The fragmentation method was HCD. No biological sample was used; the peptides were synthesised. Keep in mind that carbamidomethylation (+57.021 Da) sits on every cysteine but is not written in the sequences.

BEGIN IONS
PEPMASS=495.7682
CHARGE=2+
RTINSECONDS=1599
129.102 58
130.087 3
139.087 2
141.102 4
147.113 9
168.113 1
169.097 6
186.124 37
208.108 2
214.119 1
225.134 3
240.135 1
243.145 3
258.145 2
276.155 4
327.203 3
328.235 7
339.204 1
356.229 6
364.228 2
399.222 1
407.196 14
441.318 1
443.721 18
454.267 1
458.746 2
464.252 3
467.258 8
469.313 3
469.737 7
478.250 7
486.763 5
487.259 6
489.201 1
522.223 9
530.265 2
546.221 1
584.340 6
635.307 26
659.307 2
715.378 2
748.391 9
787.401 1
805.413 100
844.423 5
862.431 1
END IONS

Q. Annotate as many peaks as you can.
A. 147.11 is y1 +K; 276.16 is y2 +E; 407.20 is y3 +M; 522.22 is y4 +D; 635.31 is y5 +L; 748.39 is y6 +I; 805.41 is y7 +G; 467.26 is y8(2+) +K; 186.12 is b2 +GK; 243.15 is b3 +G; 356.23 is b4 +I; 469.31 is b5 +L; 584.34 is b6 +D; 715.38 is b7 +M; 844.42 is b8 +E; 129.10 is y1-H2O; 130.09 is y1-NH3; 258.15 is y2-H2O; 787.40 is y7-H2O; 458.75 is y8-NH3(2+); 168.11 is b2-H2O; 169.10 is b2-NH3; 225.13 is b3-H2O; 339.20 is b4-NH3; 328.24 is a4; 441.32 is a5; 486.76 is prec-H2O(2+); 487.26 is prec-NH3(2+); 399.22 is internal-GILD; 489.20 is internal-LDME

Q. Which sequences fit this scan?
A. GKGILDMEK
Match confidence: near certain, 99%
Other candidates: -